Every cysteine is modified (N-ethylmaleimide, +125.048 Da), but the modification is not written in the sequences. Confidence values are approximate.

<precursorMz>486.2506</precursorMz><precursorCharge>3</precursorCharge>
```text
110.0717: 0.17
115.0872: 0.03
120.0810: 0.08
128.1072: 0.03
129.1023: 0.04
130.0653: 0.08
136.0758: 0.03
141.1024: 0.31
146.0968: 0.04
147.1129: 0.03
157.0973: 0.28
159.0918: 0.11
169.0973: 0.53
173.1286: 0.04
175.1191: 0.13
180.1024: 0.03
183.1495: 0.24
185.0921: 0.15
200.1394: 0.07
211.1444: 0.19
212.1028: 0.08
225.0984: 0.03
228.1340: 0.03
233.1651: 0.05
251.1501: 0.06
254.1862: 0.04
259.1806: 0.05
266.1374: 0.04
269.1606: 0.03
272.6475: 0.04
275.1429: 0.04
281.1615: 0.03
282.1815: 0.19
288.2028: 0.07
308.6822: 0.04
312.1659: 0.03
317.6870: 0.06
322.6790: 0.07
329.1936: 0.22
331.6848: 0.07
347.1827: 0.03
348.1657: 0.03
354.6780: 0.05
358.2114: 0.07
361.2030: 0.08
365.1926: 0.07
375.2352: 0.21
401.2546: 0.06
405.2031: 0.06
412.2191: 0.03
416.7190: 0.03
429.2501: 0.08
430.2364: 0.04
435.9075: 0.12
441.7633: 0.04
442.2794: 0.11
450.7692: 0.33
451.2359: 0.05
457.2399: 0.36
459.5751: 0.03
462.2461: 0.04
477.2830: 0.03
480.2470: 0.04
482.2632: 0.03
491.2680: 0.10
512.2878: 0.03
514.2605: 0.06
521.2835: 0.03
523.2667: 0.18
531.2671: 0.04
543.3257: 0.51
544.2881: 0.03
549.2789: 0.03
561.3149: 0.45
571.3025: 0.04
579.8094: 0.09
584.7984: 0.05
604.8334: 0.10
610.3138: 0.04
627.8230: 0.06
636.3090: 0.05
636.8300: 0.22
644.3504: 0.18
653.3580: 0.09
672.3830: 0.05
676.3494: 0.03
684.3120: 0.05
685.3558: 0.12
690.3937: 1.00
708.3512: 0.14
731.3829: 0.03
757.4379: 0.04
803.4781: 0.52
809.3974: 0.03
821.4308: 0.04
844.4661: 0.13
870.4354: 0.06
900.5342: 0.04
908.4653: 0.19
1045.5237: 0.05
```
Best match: SPNLHSLM(+15.99)WSIR
ID confidence: confident
Mass error: +0.5 ppm; Share of listed intensity explained: 41%; Organism: Drosophila melanogaster; Order not shown by the fragments: none
Identified fragments:
110.0717: H immonium
157.0973: a2
159.0918: W immonium
175.1191: y1
185.0921: b2
266.1374: b5-H2O^2
272.6475: y4-NH3^2
275.1429: b5^2
281.1615: y4^2
288.2028: y2
322.6790: y5-CH4SO^2
354.6780: y5^2
358.2114: y3-NH3
365.1926: internal NLH
375.2352: y3
412.2191: b4
457.2399: y11^3
462.2461: internal PNLH
480.2470: parent-H2O^3
491.2680: y8-CH4SO^2
514.2605: y8-H2O^2
521.2835: a5
523.2667: y8^2
531.2671: b5-H2O
544.2881: y4-NH3
549.2789: b5
561.3149: y4
579.8094: y9^2
604.8334: y10-CH4SO^2
627.8230: y10-H2O^2
636.3090: b6
636.8300: y10^2
644.3504: y5-CH4SO
653.3580: y11-CH4SO^2
676.3494: y11-H2O^2
685.3558: y11^2
708.3512: y5
731.3829: b7-H2O
757.4379: y6-CH4SO
821.4308: y6
844.4661: y7-CH4SO
908.4653: y7
1045.5237: y8
Probably mixed in: APIFTIPGR (2+, m/z 486.29): b2 169.0973, b3 282.1815, y3 329.1936, b4 429.2501, y4 442.2794, y5 543.3257, y6 690.3937, y7 803.4781, y8 900.5342

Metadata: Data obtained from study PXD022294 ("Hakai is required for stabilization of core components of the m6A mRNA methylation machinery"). Material from Drosophila melanogaster was analysed. Sample details: strain: S2R+; material: cells; genotype: control knockdown (lacZ dsRNA). Proteolysis was carried out with trypsin. The instrument in this experiment was Q Exactive Plus; ions were fragmented by HCD.